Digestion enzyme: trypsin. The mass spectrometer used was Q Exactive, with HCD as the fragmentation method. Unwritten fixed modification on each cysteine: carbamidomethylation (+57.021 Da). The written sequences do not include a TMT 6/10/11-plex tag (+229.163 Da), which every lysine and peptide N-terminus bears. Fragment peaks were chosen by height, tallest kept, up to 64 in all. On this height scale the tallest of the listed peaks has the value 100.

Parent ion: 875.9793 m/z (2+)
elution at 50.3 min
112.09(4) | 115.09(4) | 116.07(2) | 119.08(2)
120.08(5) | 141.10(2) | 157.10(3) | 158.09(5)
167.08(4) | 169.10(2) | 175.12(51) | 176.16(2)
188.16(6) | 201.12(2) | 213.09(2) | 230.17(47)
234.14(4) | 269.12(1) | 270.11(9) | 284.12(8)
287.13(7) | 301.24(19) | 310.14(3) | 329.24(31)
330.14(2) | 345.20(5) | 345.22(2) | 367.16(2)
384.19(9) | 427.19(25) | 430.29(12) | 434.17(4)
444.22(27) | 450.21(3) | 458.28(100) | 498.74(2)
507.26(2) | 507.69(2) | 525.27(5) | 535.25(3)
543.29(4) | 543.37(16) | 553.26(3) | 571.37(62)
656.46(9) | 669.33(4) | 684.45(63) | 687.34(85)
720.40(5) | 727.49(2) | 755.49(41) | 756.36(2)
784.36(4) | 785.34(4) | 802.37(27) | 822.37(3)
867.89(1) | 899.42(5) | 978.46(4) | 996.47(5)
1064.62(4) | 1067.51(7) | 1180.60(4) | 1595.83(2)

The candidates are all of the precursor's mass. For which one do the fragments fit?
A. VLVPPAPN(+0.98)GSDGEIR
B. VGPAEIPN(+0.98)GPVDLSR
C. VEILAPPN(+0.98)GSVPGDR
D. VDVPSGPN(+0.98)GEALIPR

Answer: C (VEILAPPN(+0.98)GSVPGDR). In terms of matched b and y ions, the counts are 2 for A, 2 for B, 17 for C and 2 for D.

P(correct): 0.99
Labelled peaks:
112.09 immonium R-NH3
141.10 AP-CO internal
158.09 y1-NH3+
169.10 AP internal
175.12 y1+
213.09 PN(+0.98) internal
230.17 whole tag
270.11 PN(+0.98)G internal
301.24 a1+
310.14 PPN(+0.98) internal
329.24 b1+
330.14 y3-NH3+
367.16 PPN(+0.98)G internal
427.19 y4-NH3+
430.29 a2+
444.22 y4+
450.21 y9++
458.28 b2+
498.74 y10++
543.29 y5+
543.37 a3+
553.26 PPN(+0.98)GSV internal
571.37 b3+
656.46 a4+
669.33 y7-H2O+
684.45 b4+
687.34 y7+
727.49 a5+
755.49 b5+
784.36 y8-H2O+
785.34 y8-NH3+
802.37 y8+
899.42 y9+
978.46 y10-H2O+
996.47 y10+
1064.62 b8+
1067.51 y11+
1180.60 y12+